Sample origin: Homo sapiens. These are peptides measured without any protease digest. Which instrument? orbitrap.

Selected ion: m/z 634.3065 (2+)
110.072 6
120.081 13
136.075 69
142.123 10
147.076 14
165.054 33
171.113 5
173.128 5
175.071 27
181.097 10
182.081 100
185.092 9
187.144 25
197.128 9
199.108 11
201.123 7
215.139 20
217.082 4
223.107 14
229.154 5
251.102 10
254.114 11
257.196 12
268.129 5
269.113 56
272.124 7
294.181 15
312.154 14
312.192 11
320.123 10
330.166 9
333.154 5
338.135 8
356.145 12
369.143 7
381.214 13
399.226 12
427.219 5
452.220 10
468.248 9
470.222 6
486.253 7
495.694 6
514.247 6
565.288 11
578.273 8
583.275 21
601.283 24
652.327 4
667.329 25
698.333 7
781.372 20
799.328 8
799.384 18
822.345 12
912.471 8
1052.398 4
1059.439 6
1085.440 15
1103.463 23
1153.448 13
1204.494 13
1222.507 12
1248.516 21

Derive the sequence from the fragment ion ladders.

Charge 2+ and m/z 634.3065 put the neutral mass of the precursor at 1266.598 Da.

We read the y series from the C-terminus, starting from water plus a proton (19.018):
y1 182.081: +163.063 = Y
y2 269.113: +87.032 = S
y3 356.145: +87.032 = S
y ion 667.329: +311.184 = residues not identified by this step
Beyond the last y ion, up to the whole peptide (MH+): 600.28 = residues not identified by this step

b series, read from the N-terminus, beginning at a proton (1.007):
b2 215.139: +214.132 = a gap that fits L/I + T (order open)
b3 330.166: +115.027 = D
b4 427.219: +97.053 = P
b5 514.247: +87.028 = S
b6 601.283: +87.036 = S
b7 698.333: +97.050 = P
b8 799.384: +101.051 = T
b9 912.471: +113.087 = L/I
Subtracting water and the last b ion from MH+: 337.12 = residues not identified by this step

That gives [gap 214.132]DPSSPTLSSY; these steps do not settle the rest. Read L as L or I.

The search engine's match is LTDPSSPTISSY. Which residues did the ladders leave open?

Gap 214.132 -> LT (214.132)
Peptide mass: 1266.598 Da (calculated).

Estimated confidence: secure
Ion assignments:
182.08  y1+
136.08  Y immonium
269.11  y2+
175.07  SS internal
667.33  y6+
187.14  a2+
601.28  b6+
583.28  b6-H2O+
215.14  b2+
781.37  b8-H2O+
799.38  b8+
294.18  PTI-H2O internal
312.15  b3-H2O+
147.08  SS-CO internal
399.23  a4+
356.15  y3+
254.11  PSS-H2O internal
199.11  PT internal
312.19  PTI internal
181.10  PT-H2O internal
251.10  y2-H2O+
185.09  PS internal
330.17  b3+
197.13  b2-H2O+
912.47  b9+
338.14  y3-H2O+
201.12  IS internal
486.25  a5+
272.12  PSS internal
698.33  b7+
514.25  b5+
470.22  PSSPT internal
427.22  b4+
171.11  PT-CO internal
173.13  IS-CO internal
217.08  TD internal